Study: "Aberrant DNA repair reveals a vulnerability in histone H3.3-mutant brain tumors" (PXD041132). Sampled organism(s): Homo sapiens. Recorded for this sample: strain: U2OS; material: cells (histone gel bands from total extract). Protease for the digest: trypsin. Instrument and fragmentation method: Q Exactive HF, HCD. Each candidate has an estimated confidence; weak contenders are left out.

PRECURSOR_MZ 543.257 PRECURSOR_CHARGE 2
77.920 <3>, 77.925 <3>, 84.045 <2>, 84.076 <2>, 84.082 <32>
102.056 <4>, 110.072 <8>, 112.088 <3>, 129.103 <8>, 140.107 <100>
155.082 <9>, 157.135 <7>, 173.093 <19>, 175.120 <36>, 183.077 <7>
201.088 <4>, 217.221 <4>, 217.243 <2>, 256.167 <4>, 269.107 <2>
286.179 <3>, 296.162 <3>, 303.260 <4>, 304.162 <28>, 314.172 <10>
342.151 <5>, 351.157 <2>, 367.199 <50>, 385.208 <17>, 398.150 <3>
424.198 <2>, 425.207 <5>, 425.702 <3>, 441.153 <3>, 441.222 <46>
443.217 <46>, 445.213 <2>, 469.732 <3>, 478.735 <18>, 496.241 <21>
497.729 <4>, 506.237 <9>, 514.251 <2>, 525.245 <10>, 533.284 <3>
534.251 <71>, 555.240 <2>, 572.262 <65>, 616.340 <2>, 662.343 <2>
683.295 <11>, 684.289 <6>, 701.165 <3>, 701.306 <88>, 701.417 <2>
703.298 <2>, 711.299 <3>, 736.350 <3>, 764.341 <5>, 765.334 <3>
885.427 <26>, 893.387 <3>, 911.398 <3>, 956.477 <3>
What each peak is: {"Imm-E-H2O": 84.045, "a_1+": 102.056, "Imm-H": 110.072, "Imm-R-NH3": 112.088, "a_2+": 173.093, "y_1+": 175.120, "b_2-H2O+": 183.077, "b_2+": 201.088, "internal-AK[Propionyl]": 256.167, "internal-MH": 269.107, "internal-K[Propionyl]E-CO": 286.179, "internal-K[Propionyl]E-H2O": 296.162, "y_2+": 304.162, "internal-K[Propionyl]E": 314.172, "y_5-H2O++": 342.151, "y_5++": 351.157, "b_3-H2O+": 367.199, "b_3+": 385.208, "internal-EMH": 398.150, "y_3-NH3+": 424.198, "y_3+": 441.222, "y_6++": 443.217, "internal-K[Propionyl]EM": 445.213, "y_7-H2O++": 469.732, "y_7++": 478.735, "b_4-H2O+": 496.241, "b_4+": 514.251, "parent-H2O++": 534.251, "y_4-NH3+": 555.240, "y_4+": 572.262, "y_5-H2O+": 683.295, "y_5+": 701.306, "b_6-H2O+": 764.341, "y_6+": 885.427, "b_7-H2O+": 893.387, "b_7+": 911.398}
Candidate peptides:
#1 EAK[Propionyl]EMHER 90%
Monoisotopic mass: 1084.4971 Da
Share of listed intensity explained: 72%
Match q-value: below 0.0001
Species: Homo sapiens
Precursor neutral mass: 1084.499 Da
Order not fixed by the main ion series: none